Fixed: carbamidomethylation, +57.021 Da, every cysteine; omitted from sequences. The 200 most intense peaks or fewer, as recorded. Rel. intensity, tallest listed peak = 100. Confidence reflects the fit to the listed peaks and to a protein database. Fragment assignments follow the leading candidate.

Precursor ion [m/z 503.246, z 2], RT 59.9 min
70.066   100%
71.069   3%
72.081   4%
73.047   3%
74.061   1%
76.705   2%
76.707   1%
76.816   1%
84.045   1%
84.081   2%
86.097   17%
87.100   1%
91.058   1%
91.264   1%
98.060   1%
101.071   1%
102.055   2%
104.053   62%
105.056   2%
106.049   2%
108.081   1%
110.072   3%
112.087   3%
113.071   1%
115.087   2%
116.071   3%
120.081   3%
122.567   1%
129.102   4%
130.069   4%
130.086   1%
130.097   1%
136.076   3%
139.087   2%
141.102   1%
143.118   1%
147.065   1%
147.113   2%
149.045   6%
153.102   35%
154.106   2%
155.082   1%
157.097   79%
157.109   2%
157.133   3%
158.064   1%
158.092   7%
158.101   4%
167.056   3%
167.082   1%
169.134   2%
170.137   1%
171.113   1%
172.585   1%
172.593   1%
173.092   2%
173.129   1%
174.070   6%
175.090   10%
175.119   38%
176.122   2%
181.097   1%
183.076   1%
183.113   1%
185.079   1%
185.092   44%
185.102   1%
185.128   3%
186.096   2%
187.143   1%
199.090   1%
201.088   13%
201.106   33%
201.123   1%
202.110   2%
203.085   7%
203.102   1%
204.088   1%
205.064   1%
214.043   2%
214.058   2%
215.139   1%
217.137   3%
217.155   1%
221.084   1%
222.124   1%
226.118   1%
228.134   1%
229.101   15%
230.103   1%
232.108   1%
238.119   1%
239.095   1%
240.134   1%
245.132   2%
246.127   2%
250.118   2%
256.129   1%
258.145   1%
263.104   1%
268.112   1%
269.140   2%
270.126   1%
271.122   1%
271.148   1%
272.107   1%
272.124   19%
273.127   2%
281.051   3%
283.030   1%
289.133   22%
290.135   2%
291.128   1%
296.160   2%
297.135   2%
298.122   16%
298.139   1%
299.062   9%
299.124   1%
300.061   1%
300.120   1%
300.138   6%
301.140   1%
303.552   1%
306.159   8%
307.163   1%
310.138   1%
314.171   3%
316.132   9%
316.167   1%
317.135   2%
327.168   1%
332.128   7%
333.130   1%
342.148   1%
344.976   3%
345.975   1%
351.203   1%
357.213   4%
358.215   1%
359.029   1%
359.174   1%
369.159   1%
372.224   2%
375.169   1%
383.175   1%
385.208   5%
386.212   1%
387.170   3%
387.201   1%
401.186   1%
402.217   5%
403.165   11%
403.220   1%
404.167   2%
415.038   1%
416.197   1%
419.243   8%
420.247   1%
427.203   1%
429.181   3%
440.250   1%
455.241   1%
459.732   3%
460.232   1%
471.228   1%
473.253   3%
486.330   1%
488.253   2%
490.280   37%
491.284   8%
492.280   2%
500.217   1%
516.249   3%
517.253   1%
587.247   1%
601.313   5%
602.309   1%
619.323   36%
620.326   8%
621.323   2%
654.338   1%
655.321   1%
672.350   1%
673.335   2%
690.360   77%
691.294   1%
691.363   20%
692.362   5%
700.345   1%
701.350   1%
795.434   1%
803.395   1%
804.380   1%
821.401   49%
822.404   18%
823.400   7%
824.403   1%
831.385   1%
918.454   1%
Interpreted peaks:
| m/z | ion |
|---|---|
| 70.066 | imm. P |
| 71.069 | imm. P iso1 |
| 84.045 | imm. E-H2O |
| 86.097 | imm. L/I |
| 87.100 | imm. L/I iso1 |
| 102.055 | imm. E |
| 104.053 | imm. M |
| 105.056 | imm. M iso1 |
| 112.087 | imm. R-NH3 |
| 157.097 | a2 |
| 157.109 | y1-H2O |
| 157.133 | int(AI-CO) |
| 158.092 | y1-NH3 |
| 167.082 | b2-H2O |
| 173.092 | int(AE-CO) |
| 175.090 | int(MA-CO) |
| 175.119 | y1 |
| 176.122 | y1 iso1 |
| 183.076 | int(AE-H2O) |
| 185.092 | b2 |
| 185.128 | int(AI) |
| 186.096 | b2 iso1 |
| 201.088 | int(AE) |
| 201.106 | int(PM-CO) |
| 202.110 | int(PM-CO) iso1 |
| 203.085 | int(MA) |
| 204.088 | int(MA) iso1 |
| 217.137 | int(IM-CO) |
| 229.101 | int(PM) |
| 230.103 | int(PM) iso1 |
| 245.132 | int(IM) |
| 272.124 | int(AEA) |
| 273.127 | int(AEA) iso1 |
| 289.133 | y2-NH3 |
| 290.135 | y2-NH3 iso1 |
| 296.160 | int(EAI-H2O) |
| 298.122 | b3-H2O |
| 299.124 | b3-H2O iso1 |
| 300.138 | int(PMA) |
| 301.140 | int(PMA) iso1 |
| 306.159 | y2 |
| 307.163 | y2 iso1 |
| 314.171 | int(EAI) |
| 316.132 | b3 |
| 316.167 | int(AIM) |
| 317.135 | b3 iso1 |
| 332.128 | int(MAE) |
| 333.130 | int(MAE) iso1 |
| 359.174 | a4 |
| 369.159 | b4-H2O |
| 385.208 | int(AEAI) |
| 386.212 | int(AEAI) iso1 |
| 387.170 | b4 |
| 402.217 | y3-NH3 |
| 403.165 | int(MAEA) |
| 403.220 | y3-NH3 iso1 |
| 404.167 | int(MAEA) iso1 |
| 419.243 | y3 |
| 420.247 | y3 iso1 |
| 429.181 | int(PMAE) |
| 459.732 | y8++ |
| 460.232 | y8++ iso1 |
| 473.253 | y4-NH3 |
| 490.280 | y4 |
| 491.284 | y4 iso1 |
| 500.217 | int(PMAEA) |
| 587.247 | b6 |
| 601.313 | y5-H2O |
| 619.323 | y5 |
| 620.326 | y5 iso1 |
| 672.350 | y6-H2O |
| 673.335 | y6-NH3 |
| 690.360 | y6 |
| 691.363 | y6 iso1 |
| 692.362 | y6 iso2 |
| 803.395 | y7-H2O |
| 804.380 | y7-NH3 |
| 821.401 | y7 |
| 822.404 | y7 iso1 |
| 823.400 | y7 iso2 |
| 824.403 | y7 iso3 |
| 918.454 | y8 |
Ranked matches:
1. SPMAEAIMR - 99%
Chemical formula: C41H72N12O13S2
Calculated mass: 1004.4783 Da
Explained intensity: 81%
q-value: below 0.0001
Measured neutral mass: 1004.477 Da

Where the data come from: Sampled organism(s): Staphylococcus aureus. Sample details: strain: SA191REV (sequence type 239); material: cells; medium: LB. The digest was prepared with trypsin. Mass spectrometer: Q Exactive HF.